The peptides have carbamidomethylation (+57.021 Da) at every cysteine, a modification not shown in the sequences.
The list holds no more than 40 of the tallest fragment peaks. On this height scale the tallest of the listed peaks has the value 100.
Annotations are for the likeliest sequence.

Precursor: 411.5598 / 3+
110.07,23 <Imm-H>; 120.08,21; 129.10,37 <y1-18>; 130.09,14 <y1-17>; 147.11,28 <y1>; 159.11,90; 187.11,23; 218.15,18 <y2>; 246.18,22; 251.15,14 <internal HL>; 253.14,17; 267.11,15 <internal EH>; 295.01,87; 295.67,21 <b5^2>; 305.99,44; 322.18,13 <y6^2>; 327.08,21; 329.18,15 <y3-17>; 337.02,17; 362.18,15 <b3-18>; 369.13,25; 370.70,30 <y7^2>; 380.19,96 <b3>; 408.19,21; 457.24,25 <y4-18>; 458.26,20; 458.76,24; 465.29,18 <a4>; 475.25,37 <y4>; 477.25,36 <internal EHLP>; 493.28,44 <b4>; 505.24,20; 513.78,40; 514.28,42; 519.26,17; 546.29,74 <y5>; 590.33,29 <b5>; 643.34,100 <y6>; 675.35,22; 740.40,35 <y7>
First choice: LEHLPPAEQAK
Certainty: almost certain
Other possibilities: none
Cleavages seen: 7 of 10; Source protein: Serine/Arginine-related protein 53 (RSRC1, Q96IZ7); Organism: Homo sapiens; Precursor neutral mass: 1231.658 Da

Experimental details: organism=Homo sapiens. Fragmentation method: HCD.